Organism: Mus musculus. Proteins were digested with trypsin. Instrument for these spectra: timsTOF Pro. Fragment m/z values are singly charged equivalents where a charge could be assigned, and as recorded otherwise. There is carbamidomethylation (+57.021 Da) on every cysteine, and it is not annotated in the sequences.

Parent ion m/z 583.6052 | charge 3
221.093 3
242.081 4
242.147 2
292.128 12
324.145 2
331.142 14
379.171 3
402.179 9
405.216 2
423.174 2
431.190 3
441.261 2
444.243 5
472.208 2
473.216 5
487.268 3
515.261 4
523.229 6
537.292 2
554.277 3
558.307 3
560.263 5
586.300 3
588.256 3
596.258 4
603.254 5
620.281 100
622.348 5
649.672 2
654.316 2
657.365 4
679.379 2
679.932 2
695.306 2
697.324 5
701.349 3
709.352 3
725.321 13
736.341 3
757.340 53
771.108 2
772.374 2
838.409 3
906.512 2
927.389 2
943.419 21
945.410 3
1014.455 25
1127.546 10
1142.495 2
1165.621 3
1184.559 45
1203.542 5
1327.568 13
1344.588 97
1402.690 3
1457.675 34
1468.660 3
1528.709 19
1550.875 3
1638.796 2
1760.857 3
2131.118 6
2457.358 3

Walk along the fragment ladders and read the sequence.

Converting the precursor at m/z 583.6052 (3+) to neutral mass gives 1747.794 Da.

y series, read from the C-terminus, starting from water plus a proton (19.018):
y 523.229: +504.211 = an unread stretch
y 620.281: +97.052 = P
y 757.340: +137.059 = H
y 943.419: +186.079 = W
y 1014.455: +71.036 = A
y 1127.546: +113.091 = L/I
y 1184.559: +57.013 = G
y 1344.588: +160.029 = C(+57.02)
y 1457.675: +113.087 = L/I
y 1528.709: +71.034 = A
The whole peptide (MH+) lies 220.09 above the last y ion, matching tentatively G + Y, order unknown

b ladder, read from the N-terminal end, beginning with a proton (1.007):
b2 221.093: +220.086 = tentatively G + Y, order unknown
b3 292.128: +71.035 = A
b4 405.216: +113.088 = L/I

Putting the steps together: <gap 220.086>ALCGLAWHP<gap 504.211>. This is not a full sequence. I and L are not distinguished.

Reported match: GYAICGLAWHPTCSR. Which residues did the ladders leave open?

220.086: GY, 220.085 by calculation
504.211: TC(cam)SR, 504.211 by calculation
Calculated mass 1747.792 Da; observed 1747.794 Da.

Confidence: confident
Peak annotations:
- 620.281: y_5
- 1344.588: y_11
- 757.340: y_6
- 1184.559: y_10
- 1457.675: y_12
- 1014.455: y_8
- 943.419: y_7
- 1528.709: y_13
- 331.142: internal ICG
- 1327.568: y_11-17
- 292.128: b_3
- 1127.546: y_9
- 402.179: internal AICG
- 523.229: y_4
- 603.254: y_5-17
- 221.093: b_2
- 379.171: y_6^2+
- 472.208: y_7^2+
- 242.147: internal GLA
- 405.216: b_4
- 324.145: internal WH